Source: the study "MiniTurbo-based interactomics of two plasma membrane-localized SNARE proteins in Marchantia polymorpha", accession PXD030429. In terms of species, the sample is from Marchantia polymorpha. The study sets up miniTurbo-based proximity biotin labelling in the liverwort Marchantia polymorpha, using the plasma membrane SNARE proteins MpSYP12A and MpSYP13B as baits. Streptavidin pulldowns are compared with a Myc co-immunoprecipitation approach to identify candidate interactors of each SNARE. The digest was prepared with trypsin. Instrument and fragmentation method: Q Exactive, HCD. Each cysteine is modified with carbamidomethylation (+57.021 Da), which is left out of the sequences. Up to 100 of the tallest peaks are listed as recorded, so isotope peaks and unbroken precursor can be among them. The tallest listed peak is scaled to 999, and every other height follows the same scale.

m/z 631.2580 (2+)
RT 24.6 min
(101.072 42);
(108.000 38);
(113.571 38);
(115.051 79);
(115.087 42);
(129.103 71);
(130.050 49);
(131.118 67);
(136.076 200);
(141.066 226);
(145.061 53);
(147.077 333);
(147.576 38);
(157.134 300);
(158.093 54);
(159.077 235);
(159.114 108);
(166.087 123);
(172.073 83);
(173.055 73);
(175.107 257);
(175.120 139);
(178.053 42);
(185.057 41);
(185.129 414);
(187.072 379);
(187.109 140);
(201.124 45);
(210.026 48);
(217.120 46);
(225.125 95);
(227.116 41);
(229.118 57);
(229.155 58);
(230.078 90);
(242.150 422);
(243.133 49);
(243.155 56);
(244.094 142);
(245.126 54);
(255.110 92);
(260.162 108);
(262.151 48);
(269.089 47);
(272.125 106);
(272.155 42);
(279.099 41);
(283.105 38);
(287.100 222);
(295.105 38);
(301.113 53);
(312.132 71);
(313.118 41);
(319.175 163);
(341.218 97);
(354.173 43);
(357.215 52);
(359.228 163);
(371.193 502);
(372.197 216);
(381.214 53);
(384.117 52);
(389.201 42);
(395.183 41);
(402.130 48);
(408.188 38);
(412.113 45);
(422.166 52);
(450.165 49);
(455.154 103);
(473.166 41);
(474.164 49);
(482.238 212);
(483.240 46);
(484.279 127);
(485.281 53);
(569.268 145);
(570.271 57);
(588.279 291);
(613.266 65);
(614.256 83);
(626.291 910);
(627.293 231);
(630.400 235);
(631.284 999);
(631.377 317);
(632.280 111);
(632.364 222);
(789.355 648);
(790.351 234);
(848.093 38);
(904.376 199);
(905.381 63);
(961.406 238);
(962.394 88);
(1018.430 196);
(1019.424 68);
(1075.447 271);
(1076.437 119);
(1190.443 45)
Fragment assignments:
internal GG	115.05
imm(Y)	136.08
internal GS	145.06
y_1-NH3	158.09
a_2	159.08
internal GGG	172.07
internal DG	173.06
y_1	175.12
b_2	187.07
internal DGG	230.08
b_3	244.09
y_2-NH3	245.13
y_2	262.15
internal DY	279.10
b_4-H2O	283.11
internal DGGG	287.10
b_4	301.11
y_3	319.18
y_7^2	395.18
b_6-H2O	455.15
b_6	473.17
y_4	482.24
y_4 isotope	483.24
y_5	569.27
y_5 isotope	570.27
y_6	626.29
y_6 isotope	627.29
y_7	789.36
y_8	904.38
y_8 isotope	905.38
y_9	961.41
y_10	1018.43
y_11	1075.45
Possible sequences:
#1 ADGGGDYGSYGSR, 0.99
Elemental formula: C51H72N16O22 | Precursor error: +0.6 ppm | Intensity explained: 40% | Bonds covered: 11 of 12 | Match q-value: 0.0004 | Observed mass: 1260.501 Da